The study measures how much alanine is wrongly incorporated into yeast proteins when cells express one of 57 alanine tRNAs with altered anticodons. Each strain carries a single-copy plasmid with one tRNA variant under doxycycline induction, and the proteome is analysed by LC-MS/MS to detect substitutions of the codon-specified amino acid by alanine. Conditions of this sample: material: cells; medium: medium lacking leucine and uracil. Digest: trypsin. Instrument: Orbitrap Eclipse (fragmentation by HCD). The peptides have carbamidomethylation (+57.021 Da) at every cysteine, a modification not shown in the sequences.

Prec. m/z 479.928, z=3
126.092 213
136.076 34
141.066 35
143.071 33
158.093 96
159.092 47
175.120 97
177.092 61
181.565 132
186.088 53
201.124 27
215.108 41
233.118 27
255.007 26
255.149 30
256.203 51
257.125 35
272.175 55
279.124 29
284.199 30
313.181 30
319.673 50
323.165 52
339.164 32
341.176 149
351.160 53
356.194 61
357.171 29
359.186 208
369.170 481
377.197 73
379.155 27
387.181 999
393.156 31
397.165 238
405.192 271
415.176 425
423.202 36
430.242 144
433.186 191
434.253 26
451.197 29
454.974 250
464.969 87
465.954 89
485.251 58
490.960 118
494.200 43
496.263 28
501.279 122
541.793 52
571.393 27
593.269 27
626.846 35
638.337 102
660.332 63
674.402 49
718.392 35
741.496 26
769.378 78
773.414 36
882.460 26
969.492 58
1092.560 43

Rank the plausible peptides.
NAK[Acetyl]LSIMHAPSAR, probability 0.99

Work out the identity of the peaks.
126.092: imm. K(ac)-NH3, 430.242: y4, 501.279: y5, 638.337: y6, 175.120: y1, 158.093: a2, 769.378: y7, 356.194: b3, 969.492: y9, 485.251: y9 2+, 186.088: b2, 541.793: y10 2+, 319.673: y6 2+, 626.846: y11 2+, 339.164: b3-NH3, 882.460: y8

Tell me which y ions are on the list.
y1, y4, y5, y6, y7, y8, y9, y10 and y11.

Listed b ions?
b2 and b3.

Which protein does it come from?
Acetyl-CoA hydrolase (ACH1, P32316), residues 403 to 415.

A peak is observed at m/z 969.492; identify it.
That peak, m/z 969.492, is y9: the last 9 residues (SIMHAPSAR), charge 1+.